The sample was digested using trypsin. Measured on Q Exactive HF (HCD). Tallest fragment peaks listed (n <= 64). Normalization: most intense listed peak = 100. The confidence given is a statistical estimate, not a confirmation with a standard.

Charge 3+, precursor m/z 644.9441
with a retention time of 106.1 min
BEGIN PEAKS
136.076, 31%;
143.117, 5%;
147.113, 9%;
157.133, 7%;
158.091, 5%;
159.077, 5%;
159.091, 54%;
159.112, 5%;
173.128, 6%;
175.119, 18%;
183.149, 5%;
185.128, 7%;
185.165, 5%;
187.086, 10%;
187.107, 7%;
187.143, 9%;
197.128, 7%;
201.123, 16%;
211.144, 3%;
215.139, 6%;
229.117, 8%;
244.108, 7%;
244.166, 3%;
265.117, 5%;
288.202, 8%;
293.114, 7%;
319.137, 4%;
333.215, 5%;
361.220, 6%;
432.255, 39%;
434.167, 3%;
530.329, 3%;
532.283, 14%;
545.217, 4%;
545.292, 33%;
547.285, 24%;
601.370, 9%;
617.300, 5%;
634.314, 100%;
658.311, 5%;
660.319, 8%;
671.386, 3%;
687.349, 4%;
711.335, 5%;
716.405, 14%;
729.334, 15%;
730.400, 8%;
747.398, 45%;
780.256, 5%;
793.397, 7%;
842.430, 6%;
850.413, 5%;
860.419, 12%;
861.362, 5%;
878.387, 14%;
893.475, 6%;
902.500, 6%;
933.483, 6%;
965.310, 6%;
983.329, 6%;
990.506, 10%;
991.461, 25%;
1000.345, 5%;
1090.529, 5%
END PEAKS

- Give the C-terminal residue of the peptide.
  R, that is, arginine.

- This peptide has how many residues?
  A total of 17 residues.

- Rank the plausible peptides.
  NGFDQCDYGWLSDASVR
Certainty: almost certain

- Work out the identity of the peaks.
  imm. Y = 136.076, y1-17 = 158.091, int AS = 159.077, imm. W = 159.091, int SV-28 = 159.112, int LS-28 = 173.128, y1 = 175.119, int SV = 187.107, int LS = 201.123, int GW = 244.108, b3 = 319.137, y3 = 361.220, y4 = 432.255, b4 = 434.167, y5 = 547.285, y6 = 634.314, y7 = 747.398, b7 = 780.256, y8 = 933.483, b9-17 = 983.329, y9 = 990.506, b9 = 1000.345

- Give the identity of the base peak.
  That's y6 at m/z 634.314, in other words the last 6 residues (SDASVR), charge 1+.

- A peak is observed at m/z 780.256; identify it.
  It is b7 at m/z 780.256: the first 7 residues (NGFDQCD), charge 1+.